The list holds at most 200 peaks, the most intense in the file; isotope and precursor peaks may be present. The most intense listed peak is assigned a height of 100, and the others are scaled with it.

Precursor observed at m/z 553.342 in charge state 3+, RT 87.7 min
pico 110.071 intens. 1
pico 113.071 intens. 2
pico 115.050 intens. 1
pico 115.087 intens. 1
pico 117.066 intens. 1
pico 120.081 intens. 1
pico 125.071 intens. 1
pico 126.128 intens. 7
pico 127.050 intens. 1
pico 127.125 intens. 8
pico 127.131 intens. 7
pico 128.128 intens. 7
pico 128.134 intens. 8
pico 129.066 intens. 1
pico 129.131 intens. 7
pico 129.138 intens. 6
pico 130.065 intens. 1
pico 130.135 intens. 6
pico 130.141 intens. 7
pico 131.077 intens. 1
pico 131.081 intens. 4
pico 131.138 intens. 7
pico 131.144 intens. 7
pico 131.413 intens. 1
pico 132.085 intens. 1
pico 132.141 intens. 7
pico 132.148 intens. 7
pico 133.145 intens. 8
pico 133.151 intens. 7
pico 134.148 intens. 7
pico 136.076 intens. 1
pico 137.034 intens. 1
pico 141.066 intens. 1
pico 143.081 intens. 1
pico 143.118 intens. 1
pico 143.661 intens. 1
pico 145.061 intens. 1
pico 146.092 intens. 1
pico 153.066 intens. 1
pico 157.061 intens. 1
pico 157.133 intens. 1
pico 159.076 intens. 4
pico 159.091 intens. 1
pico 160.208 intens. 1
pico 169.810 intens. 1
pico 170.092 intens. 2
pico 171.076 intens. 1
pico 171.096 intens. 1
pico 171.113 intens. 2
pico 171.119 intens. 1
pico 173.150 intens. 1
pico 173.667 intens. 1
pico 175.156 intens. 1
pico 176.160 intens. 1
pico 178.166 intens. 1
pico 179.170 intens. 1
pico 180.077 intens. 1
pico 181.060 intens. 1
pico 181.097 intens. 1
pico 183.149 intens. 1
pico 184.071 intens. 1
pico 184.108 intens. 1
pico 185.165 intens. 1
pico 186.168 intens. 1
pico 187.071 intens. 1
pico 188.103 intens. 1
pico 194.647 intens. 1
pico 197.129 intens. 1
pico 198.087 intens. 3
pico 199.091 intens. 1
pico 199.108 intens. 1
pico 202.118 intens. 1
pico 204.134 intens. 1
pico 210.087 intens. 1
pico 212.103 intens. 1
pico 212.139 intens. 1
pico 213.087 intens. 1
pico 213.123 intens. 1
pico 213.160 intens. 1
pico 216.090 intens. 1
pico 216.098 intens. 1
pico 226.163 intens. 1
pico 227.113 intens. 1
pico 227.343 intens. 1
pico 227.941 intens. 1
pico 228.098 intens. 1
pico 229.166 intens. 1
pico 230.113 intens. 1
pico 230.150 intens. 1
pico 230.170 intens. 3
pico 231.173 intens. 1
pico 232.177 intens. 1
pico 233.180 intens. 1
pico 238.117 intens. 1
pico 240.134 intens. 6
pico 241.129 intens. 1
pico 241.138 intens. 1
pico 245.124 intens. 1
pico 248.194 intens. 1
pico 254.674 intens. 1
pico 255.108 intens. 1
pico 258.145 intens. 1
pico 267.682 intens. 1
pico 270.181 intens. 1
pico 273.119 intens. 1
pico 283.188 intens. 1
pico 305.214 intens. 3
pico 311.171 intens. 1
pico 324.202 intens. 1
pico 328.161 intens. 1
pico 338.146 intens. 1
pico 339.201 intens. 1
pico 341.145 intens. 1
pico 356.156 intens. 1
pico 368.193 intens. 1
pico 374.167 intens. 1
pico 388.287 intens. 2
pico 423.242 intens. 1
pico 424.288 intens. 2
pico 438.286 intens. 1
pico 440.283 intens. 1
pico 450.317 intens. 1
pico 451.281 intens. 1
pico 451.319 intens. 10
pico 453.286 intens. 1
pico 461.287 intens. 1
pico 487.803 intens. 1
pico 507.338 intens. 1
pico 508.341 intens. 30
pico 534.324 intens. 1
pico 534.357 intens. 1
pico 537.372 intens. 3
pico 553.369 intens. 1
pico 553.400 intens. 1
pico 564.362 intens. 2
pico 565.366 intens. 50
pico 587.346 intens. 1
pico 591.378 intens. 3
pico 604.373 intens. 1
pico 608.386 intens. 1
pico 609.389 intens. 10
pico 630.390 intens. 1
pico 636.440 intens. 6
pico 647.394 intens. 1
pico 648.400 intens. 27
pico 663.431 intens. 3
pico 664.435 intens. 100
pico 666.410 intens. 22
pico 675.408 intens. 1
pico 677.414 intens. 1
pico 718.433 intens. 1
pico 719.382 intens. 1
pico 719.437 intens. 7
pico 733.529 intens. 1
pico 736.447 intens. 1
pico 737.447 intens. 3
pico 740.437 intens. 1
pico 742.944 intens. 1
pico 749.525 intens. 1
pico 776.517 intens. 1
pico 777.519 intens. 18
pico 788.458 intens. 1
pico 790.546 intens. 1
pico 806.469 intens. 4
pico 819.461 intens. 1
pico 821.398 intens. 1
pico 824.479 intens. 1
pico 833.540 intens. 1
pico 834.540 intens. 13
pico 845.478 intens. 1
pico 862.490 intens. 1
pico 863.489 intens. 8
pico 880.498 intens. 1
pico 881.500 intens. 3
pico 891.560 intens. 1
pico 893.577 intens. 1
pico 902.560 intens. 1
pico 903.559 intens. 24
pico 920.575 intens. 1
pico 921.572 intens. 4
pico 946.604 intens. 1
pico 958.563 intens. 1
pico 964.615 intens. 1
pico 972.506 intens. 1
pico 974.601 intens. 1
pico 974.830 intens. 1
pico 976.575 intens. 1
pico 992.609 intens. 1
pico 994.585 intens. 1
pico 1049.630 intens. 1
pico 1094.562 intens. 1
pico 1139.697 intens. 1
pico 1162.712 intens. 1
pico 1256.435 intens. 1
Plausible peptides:
- (tmtpro)-FLVIGSAGTGK(tmtpro) | 0.99
PTMs: a TMTpro tag on the N-terminus and a TMTpro tag on K11; Calculated mass: 1657.0060 Da; Intensity explained: 91%; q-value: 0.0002; From protein: Ras-related protein Rab-4B (Rab4b, P51146); Position in protein: 11-21; Species: Rattus norvegicus; Stretches of unproven order: F1-L2
Fragment matches: 117.066 [internal GS-CO], 120.081 [immonium F], 126.128 [reporter ion], 127.050 [internal GS-H2O], 127.125 [reporter ion], 127.131 [reporter ion], 128.128 [reporter ion], 128.134 [reporter ion], 129.066 [internal AG], 129.131 [reporter ion], 129.138 [reporter ion], 130.135 [reporter ion], 130.141 [reporter ion], 131.081 [internal SA-CO], 131.138 [reporter ion], 131.144 [reporter ion], 132.141 [reporter ion], 132.148 [reporter ion], 133.145 [reporter ion], 133.151 [reporter ion], 134.148 [reporter ion], 141.066 [internal SA-H2O], 143.118 [internal IG-CO], 145.061 [internal GS], 159.076 [internal SA], 171.113 [internal IG], 185.165 [internal LV-CO], 186.168 [internal LV-CO isotope], 198.087 [internal GSA-H2O], 199.091 [internal GSA-H2O isotope], 212.103 [internal AGT-H2O], 213.160 [internal LV], 216.098 [internal GSA], 226.163 [y1++], 230.113 [internal AGT], 240.134 [internal IGS-H2O], 241.138 [internal IGS-H2O isotope], 254.674 [y2++], 258.145 [internal IGS], 270.181 [internal VIG], 273.119 [internal GSAG], 305.214 [intact tag], 424.288 [a1+], 451.319 [y1+], 508.341 [y2+], 537.372 [a2+], 565.366 [b2+], 591.378 [y3-H2O+], 609.389 [y3+], 636.440 [a3+], 648.400 [y4-H2O+], 664.435 [b3+], 666.410 [y4+], 719.437 [y5-H2O+], 737.447 [y5+], 749.525 [a4+], 777.519 [b4+], 806.469 [y6-H2O+], 824.479 [y6+], 834.540 [b5+], 863.489 [y7-H2O+], 881.500 [y7+], 893.577 [a6+], 903.559 [b6-H2O+], 921.572 [b6+], 964.615 [a7+], 974.601 [b7-H2O+], 976.575 [y8-H2O+], 992.609 [b7+], 994.585 [y8+], 1049.630 [b8+]

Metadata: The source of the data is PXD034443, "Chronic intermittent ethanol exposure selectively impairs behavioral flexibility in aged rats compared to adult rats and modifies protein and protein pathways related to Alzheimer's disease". Species sampled: Rattus norvegicus. Recorded for this sample: material: hippocampus; time: young adult (8 weeks old at start); tmt mix: ethanol gavage and water gavage rats; fraction: 1. The protease here was trypsin. The spectra were recorded on Q Exactive HF.